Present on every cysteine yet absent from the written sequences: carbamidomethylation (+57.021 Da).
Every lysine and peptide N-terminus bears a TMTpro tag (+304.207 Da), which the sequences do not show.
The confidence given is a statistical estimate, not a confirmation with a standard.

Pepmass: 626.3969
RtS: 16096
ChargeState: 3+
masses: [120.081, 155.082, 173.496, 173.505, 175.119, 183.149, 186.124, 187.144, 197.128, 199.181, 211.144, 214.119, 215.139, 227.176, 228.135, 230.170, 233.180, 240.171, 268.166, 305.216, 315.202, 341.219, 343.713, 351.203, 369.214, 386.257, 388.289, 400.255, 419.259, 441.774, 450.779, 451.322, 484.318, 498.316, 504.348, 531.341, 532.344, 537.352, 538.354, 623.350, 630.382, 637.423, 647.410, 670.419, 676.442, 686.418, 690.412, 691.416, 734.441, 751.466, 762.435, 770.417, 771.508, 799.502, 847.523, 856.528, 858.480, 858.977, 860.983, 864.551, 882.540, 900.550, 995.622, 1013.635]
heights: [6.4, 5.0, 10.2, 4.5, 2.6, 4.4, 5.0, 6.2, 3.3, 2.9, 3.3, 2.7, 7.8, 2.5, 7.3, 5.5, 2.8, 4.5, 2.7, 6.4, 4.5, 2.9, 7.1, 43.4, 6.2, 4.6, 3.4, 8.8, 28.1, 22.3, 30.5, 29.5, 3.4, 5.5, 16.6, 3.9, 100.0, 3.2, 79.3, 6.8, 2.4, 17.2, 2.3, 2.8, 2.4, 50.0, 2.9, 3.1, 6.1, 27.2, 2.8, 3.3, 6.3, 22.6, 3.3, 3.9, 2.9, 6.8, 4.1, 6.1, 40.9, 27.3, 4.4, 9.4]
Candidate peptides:
1. NIPGITLLNVSK: 99%
PTMs: only the fixed ones
Elemental formula: C73[13C]14H151N17[15N]4O23
Precursor mass error: +2.4 ppm
Explained intensity: 71%
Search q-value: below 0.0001
Species: Mus musculus
Ion assignments: 155.082 = int(PG), 183.149 = int(IP-CO), 186.124 = int(NV-CO), 187.144 = int(IT-CO), 197.128 = int(IT-H2O), 199.181 = int(LL-CO), 211.144 = int(IP), 214.119 = int(NV), 215.139 = int(IT), 227.176 = int(LL), 228.135 = int(LN), 268.166 = int(IPG), 305.216 = intact tag, 341.219 = int(LLN), 369.214 = int(PGIT), 419.259 = b1+, 451.322 = y1+, 504.348 = a2+, 532.344 = b2+, 538.354 = y2+, 637.423 = y3+, 686.418 = b4+, 734.441 = y4-NH3+, 751.466 = y4+, 771.508 = a5+, 799.502 = b5+, 847.523 = y5-NH3+, 864.551 = y5+, 882.540 = b6-H2O+, 900.550 = b6+, 995.622 = b7-H2O+, 1013.635 = b7+

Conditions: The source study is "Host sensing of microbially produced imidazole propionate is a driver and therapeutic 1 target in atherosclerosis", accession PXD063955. Species: Mus musculus. enzyme=trypsin. Recorded with HCD fragmentation (instrument: Orbitrap Fusion).